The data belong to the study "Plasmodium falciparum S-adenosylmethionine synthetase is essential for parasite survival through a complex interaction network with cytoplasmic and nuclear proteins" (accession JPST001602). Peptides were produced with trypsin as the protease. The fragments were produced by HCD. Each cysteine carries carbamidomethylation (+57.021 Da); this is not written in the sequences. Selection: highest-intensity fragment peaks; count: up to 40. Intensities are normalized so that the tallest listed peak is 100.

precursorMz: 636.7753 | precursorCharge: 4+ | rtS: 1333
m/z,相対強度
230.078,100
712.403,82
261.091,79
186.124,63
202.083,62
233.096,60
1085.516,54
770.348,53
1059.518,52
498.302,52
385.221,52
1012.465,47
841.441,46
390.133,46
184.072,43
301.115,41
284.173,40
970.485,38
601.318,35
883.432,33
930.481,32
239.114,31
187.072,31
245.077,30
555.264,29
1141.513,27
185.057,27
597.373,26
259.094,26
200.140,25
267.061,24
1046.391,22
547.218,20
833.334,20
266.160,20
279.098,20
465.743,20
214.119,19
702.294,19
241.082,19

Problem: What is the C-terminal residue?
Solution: That is lysine (K).

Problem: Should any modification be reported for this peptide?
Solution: Modifications to report: none.

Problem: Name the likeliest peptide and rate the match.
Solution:
* NDAYMKEEGEEYDEEDVITHK (prob. 0.99)

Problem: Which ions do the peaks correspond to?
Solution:
230.078	b2
712.403	y6
202.083	a2
1085.516	y9
498.302	y4
385.221	y3
841.441	y7
301.115	b3
284.173	y2
970.485	y8
597.373	y5
266.160	y2-18

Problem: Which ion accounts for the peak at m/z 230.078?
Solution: m/z 230.078 is b2: the first 2 residues (ND), charge 1+.

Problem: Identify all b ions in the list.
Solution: b2 and b3.

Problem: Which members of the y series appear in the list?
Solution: y2, y3, y4, y5, y6, y7, y8 and y9.

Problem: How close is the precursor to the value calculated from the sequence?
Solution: The m/z should be 636.7734 in theory, so the error is +2.9 ppm.